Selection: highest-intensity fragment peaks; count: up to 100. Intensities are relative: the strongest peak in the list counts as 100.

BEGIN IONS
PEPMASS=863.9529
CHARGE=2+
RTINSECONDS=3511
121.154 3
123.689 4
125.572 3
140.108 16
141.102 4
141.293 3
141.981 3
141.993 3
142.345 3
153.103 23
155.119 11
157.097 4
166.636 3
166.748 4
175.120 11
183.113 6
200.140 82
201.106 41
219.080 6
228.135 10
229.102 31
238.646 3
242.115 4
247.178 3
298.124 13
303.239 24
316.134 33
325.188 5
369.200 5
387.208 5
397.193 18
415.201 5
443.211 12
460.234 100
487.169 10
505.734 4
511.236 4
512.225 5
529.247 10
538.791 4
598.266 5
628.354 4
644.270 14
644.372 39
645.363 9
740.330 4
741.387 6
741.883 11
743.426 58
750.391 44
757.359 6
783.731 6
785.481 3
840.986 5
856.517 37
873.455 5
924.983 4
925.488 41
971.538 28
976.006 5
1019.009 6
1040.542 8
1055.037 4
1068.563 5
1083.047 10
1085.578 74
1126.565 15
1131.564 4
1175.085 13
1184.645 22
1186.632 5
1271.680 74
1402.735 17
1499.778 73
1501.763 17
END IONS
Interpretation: NIPMSVNDIVK[Propionyl]PGMR, fairly confident
Modified residues: propionylation on K11
Monoisotopic mass: 1725.8906 Da
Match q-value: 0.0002
Source protein: DnaJ homolog subfamily B member 4 (DNAJB4, Q9UDY4)
Protein's organism: Homo sapiens
Precursor neutral mass: 1725.891 Da
Fragment matches: {"y4": 460.234, "a2": 200.140, "y11": 1271.680, "y9": 1085.578, "y13": 1499.778, "y6": 743.426, "y13^2": 750.391, "internal PM-28": 201.106, "y7": 856.517, "internal PMS": 316.134, "internal PM": 229.102, "y8": 971.538, "y10": 1184.645, "y12": 1402.735, "internal PMSVND": 644.270, "internal PMS-18": 298.124, "y4-17": 443.211, "y13-17^2": 741.883, "y1": 175.120, "b2": 228.135, "internal PMSVN": 529.247, "y13-18^2": 741.387, "internal MS": 219.080, "internal PMSV": 415.201, "y9-17": 1068.563, "b3": 325.188}

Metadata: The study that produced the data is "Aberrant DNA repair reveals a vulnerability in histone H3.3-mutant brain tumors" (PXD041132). The sample was taken from Homo sapiens. Experimental condition: strain: U2OS; material: cells (histone gel bands from total extract). The digestion used trypsin. Note that the data were acquired on Q Exactive HF with HCD fragmentation.